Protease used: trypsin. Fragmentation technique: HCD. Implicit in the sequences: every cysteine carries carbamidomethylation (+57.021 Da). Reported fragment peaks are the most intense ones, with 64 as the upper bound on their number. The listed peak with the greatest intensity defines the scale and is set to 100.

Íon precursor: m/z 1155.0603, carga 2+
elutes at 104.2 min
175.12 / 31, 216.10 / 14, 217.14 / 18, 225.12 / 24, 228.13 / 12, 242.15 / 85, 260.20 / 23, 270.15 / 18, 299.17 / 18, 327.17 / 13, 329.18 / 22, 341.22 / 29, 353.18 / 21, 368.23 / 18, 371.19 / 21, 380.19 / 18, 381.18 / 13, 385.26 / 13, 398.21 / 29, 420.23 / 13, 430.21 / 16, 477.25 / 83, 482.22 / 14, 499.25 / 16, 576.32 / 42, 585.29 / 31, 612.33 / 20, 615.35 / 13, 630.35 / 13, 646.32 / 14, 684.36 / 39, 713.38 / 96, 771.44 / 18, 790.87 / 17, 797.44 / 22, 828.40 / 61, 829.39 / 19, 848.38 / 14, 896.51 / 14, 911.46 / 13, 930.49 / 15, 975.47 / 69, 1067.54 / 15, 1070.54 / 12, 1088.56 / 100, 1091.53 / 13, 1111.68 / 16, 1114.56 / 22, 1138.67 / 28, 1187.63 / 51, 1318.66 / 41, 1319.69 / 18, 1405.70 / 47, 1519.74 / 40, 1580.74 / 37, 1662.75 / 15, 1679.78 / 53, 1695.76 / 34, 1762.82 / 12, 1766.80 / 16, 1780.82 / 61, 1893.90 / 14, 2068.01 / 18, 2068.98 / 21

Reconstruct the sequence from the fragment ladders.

Since the precursor at m/z 1155.0603 has charge 2+, its neutral mass is 2308.106 Da.

The y ions, taken from the C-terminus, build up from water plus a proton (19.018):
y2 260.20: +241.18 = a gap consistent with K + L/I
y3 420.23: +160.03 = C(+57.02)
y4 477.25: +57.02 = G
y5 576.32: +99.07 = V
y6 713.38: +137.06 = H
y7 828.40: +115.02 = D
y8 975.47: +147.07 = F
y9 1088.56: +113.09 = L/I
y10 1187.63: +99.07 = V
y11 1318.66: +131.03 = M
y12 1405.70: +87.04 = S
y13 1519.74: +114.04 = N
y14 1679.78: +160.04 = C(+57.02)
y15 1780.82: +101.04 = T
y16 1893.90: +113.08 = L/I
Delta mass, final y ion to intact peptide (MH+): 415.21 = an unread stretch

b series read N-terminus first; origin at a proton (1.007):
b2 242.15: +241.14 = a gap consistent with L/I + Q
b3 329.18: +87.03 = S
b(n) 630.35: +301.17 = an unread stretch

Between the cleavages of b 329.18 and y 1893.90, by the precursor mass: 87.04 = S

So far the sequence reads {241.14}SSLTCNSMVLFDHVGC{241.18}, with masses in place of the unread parts. Any L could be I.

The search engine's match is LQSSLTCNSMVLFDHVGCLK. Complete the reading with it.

LQ accounts for the 241.14 gap (calc. 241.143).
LK accounts for the 241.18 gap (calc. 241.179).
Calculated mass 2308.101 Da; observed 2308.106 Da.

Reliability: 99%
Assignments:
260.20	y2
420.23	y3
477.25	y4
576.32	y5
713.38	y6
828.40	y7
975.47	y8
1088.56	y9
1187.63	y10
1318.66	y11
1405.70	y12
1519.74	y13
1679.78	y14
1780.82	y15
1893.90	y16
242.15	b2
329.18	b3
630.35	b6
1662.75	y14-17
1762.82	y15-18
225.12	b2-17
398.21	b4-18
216.10	internal-QS
430.21	internal-VGCL